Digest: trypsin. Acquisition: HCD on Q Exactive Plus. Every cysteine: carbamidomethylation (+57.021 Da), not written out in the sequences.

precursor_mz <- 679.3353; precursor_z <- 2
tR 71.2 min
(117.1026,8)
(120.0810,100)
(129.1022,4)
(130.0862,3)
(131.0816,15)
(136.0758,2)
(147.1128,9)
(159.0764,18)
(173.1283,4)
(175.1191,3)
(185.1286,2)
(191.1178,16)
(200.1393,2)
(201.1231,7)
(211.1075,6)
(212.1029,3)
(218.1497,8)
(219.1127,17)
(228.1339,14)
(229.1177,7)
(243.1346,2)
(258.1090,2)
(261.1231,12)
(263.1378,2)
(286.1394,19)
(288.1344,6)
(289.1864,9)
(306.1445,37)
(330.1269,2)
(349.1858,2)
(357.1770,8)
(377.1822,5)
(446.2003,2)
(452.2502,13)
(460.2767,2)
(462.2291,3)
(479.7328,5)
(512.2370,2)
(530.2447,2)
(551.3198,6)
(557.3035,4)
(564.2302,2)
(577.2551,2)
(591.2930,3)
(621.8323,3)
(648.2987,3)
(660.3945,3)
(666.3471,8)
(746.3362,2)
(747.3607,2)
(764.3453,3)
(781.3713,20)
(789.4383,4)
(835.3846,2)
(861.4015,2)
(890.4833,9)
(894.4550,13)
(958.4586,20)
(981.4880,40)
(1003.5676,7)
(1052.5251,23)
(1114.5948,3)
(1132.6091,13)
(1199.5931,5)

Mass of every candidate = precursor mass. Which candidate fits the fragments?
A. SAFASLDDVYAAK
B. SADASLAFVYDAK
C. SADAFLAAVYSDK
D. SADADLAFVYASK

Answer: A
The counts of b and y ions that match are 14 for A, 4 for B, 5 for C and 3 for D.

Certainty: 99%
Annotated peaks: 147.1128 [y1], 218.1497 [y2], 289.1864 [y3], 452.2502 [y4], 551.3198 [y5], 666.3471 [y6], 781.3713 [y7], 894.4550 [y8], 981.4880 [y9], 1052.5251 [y10], 1199.5931 [y11], 159.0764 [b2], 306.1445 [b3], 377.1822 [b4], 129.1022 [y1-H2O], 130.0862 [y1-NH3], 200.1393 [y2-H2O], 201.1231 [y2-NH3], 764.3453 [y7-NH3], 591.2930 [y11-H2O++], 288.1344 [b3-H2O], 446.2003 [b5-H2O], 131.0816 [a2], 349.1858 [a4], 191.1178 [AF-CO internal], 219.1127 [AF internal], 263.1378 [VY internal], 330.1269 [DDV internal], 120.0810 [imm(F)], 136.0758 [imm(Y)]
Likely co-fragmented peptide: DLGLPNVADATDR, 2+, precursor 678.84. Ions: 175.1191 [y1], 229.1177 [b2], 286.1394 [b3], 462.2291 [y4], 577.2551 [y5], 648.2987 [y6], 747.3607 [y7], 861.4015 [y8], 958.4586 [y9]